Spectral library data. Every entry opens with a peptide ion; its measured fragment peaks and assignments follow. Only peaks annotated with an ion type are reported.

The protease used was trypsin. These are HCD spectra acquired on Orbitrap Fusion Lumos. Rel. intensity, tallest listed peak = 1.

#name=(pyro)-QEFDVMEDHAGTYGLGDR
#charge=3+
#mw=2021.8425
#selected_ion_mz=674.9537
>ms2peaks
(175.119;0.264) "y1"
(347.166;0.135) "y3"
(360.156;0.149) "a3"
(388.151;0.178) "b3"
(503.176;0.413) "b4"
(517.273;0.289) "y5"
(523.751;0.171) "y10++"
(636.779;0.151) "y12-H2O++"
(645.789;0.206) "y12++"
(680.337;0.203) "y6"
(702.301;0.265) "y13-H2O++"
(711.308;1.000) "y13++"
(760.840;0.323) "y14++"
(781.379;0.132) "y7"
(838.404;0.661) "y8"
(909.439;0.446) "y9"
Confidence: 0.99

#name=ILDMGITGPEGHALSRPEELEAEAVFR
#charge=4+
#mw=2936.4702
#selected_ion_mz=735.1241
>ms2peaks
(175.119;0.084) "y1"
(187.144;0.048) "internal IT-CO"
(199.180;0.998) "a2"
(201.124;0.039) "internal LS"
(215.139;0.048) "internal IT"
(219.079;0.159) "internal DM-CO"
(227.175;0.348) "b2"
(229.118;0.044) "internal LD"
(247.074;0.112) "internal DM"
(272.160;0.053) "internal GIT"
(302.154;0.038) "internal MGI"
(304.096;0.482) "internal DMG"
(311.171;0.052) "y5++"
(342.202;0.530) "b3"
(417.179;0.180) "internal LDMG"
(492.292;0.086) "y4"
(502.269;0.048) "a5"
(530.262;0.079) "b5"
(637.660;0.070) "y17+++"
(692.372;0.107) "y6"
(713.027;0.276) "y19+++"
(732.033;0.513) "y20+++"
(765.716;0.860) "y21+++"
(803.410;0.163) "y22+++"
(816.410;0.056) "b16-NH3++"
(821.414;0.048) "y7"
(822.417;0.552) "y23+++"
(858.948;0.327) "y15++"
(866.097;0.278) "y24+++"
(904.440;0.489) "y25+++"
(927.475;0.183) "y16++"
(934.490;0.071) "y8"
(942.134;0.151) "y26+++"
(955.987;0.263) "y17++"
(956.488;0.431) "y17++ 13C"
(1020.510;0.131) "y18++"
(1060.529;0.059) "y19-NH3++"
(1063.537;0.059) "y9"
(1069.035;0.547) "y19++"
(1097.545;0.803) "y20++"
(1139.564;0.092) "y21-NH3++"
(1148.069;1.000) "y21++"
(1233.119;0.135) "y23++"
(1289.633;0.088) "y11"
Confidence: 0.99

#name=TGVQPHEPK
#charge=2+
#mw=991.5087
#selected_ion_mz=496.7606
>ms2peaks
(101.071;0.116) "imm(Q)"
(129.102;1.000) "y1-H2O"
(130.086;0.118) "y1-NH3"
(131.081;0.090) "a2"
(147.112;0.262) "y1"
(244.165;0.291) "y2"
(258.143;0.146) "b3"
(364.161;0.115) "internal PHE"
(386.202;0.118) "b4"
(417.726;0.128) "y7++"
(446.237;0.160) "y8++"
(487.750;0.348) "prec-H2O++"
(607.319;0.534) "y5"
(718.353;0.150) "y6-NH3"
(749.354;0.140) "b7"
Confidence: 0.99

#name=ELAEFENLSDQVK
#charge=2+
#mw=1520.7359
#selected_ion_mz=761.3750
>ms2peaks
(129.102;0.428) "y1-H2O"
(130.086;0.211) "y1-NH3"
(147.112;0.434) "y1"
(215.138;0.945) "a2"
(243.133;0.577) "b2"
(246.180;0.219) "y2"
(296.160;0.259) "b3-H2O"
(314.170;0.241) "b3"
(576.296;0.539) "y5"
(689.377;0.278) "y6"
(803.424;0.709) "y7"
(932.466;0.796) "y8"
(1079.534;1.000) "y9"
(1208.572;0.510) "y10"
(1279.609;0.603) "y11"
Confidence: 0.99

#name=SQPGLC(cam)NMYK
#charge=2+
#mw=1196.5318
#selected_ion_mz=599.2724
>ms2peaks
(129.102;0.066) "y1-H2O"
(130.086;0.030) "y1-NH3"
(136.075;0.040) "imm(Y)"
(147.112;0.065) "y1"
(155.081;0.032) "internal PG"
(198.087;0.028) "b2-H2O"
(199.070;0.052) "b2-NH3"
(216.097;0.306) "b2"
(310.176;0.046) "y2"
(406.120;0.028) "internal C(cam)NM"
(491.727;0.686) "y8++"
(542.241;0.062) "internal PGLC(cam)N"
(673.279;0.028) "internal PGLC(cam)NM"
(715.287;0.077) "y5"
(828.370;0.061) "y6"
(885.393;0.110) "y7"
(965.421;0.023) "y8-NH3"
(982.445;1.000) "y8"
Confidence: 0.99